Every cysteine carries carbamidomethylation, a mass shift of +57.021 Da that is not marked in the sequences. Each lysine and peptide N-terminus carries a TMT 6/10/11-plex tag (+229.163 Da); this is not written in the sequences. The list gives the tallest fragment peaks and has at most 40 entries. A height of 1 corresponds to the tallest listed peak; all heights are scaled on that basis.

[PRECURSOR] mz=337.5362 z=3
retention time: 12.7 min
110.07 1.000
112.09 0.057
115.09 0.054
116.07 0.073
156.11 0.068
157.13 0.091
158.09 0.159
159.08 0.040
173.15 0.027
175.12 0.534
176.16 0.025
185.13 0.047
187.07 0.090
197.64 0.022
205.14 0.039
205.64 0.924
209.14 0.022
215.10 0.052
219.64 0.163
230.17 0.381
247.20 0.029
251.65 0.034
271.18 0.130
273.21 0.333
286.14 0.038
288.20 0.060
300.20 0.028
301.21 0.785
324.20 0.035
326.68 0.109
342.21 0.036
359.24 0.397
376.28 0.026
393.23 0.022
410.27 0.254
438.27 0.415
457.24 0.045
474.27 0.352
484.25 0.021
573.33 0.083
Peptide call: AHVDALR
Probability: 99%
PTMs: only the fixed ones | Elemental formula: C41[13C]4H76N13[15N]O12 | Calculated mass: 1009.5872 Da | Error: -0.4 ppm | Backbone bonds with an ion: 6 of 6 | Source protein: Apolipoprotein A-I (APOA1, P02647) | Location: 178-184 | Organism: Homo sapiens | Measured neutral mass: 1009.587 Da | Stretches of unproven order: none
Matched peaks: 175.12 is y1 +R; 288.20 is y2 +L; 359.24 is y3 +A; 474.27 is y4 +D; 573.33 is y5 +V; 301.21 is b1 +A; 438.27 is b2 +H; 219.64 is b2 2+; 326.68 is b4 2+ +VD; 158.09 is y1-NH3; 271.18 is y2-NH3; 342.21 is y3-NH3; 457.24 is y4-NH3; 273.21 is a1; 410.27 is a2; 157.13 is int AL-CO; 159.08 is int DA-CO; 185.13 is int AL; 187.07 is int DA; 215.10 is int VD; 286.14 is int VDA; 110.07 is immonium H; 112.09 is immonium R-NH3; 230.17 is whole tag

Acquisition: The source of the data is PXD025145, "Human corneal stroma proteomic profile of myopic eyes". Sample species: Homo sapiens. Cleavage enzyme: trypsin. Spectra were acquired by HCD fragmentation; the instrument was Q Exactive.